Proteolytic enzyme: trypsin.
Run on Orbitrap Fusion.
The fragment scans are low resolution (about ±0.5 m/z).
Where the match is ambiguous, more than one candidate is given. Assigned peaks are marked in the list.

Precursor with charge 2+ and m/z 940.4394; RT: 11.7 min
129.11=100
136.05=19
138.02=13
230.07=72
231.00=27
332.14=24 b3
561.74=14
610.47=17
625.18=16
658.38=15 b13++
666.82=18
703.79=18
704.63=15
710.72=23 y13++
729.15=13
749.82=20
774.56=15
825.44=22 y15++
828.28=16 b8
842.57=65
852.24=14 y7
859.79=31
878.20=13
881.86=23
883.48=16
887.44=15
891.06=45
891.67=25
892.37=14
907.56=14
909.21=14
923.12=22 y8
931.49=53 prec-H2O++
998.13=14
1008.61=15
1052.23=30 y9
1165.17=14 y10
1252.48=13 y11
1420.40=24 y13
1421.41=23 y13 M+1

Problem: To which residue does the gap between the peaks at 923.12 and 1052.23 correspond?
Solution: A difference of 129.11 is observed; it matches glutamate (E), residue mass 129.04.

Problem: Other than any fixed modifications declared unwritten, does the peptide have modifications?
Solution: Yes, the peptide carries carbamidomethylation on C15.

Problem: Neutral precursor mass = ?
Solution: It is 1878.864 Da, since (m/z − 1.00728) × 2 gives that value.

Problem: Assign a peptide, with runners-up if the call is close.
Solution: TETKPASIEASEATC(cam)ER - 99%

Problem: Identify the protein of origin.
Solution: MIP13707p (Caf1-105-RA, D0IQL0, Drosophila melanogaster), residues 680 to 696.

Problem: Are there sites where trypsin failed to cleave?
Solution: None present.

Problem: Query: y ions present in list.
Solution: y7, y8, y9, y10, y11, y13 and y15.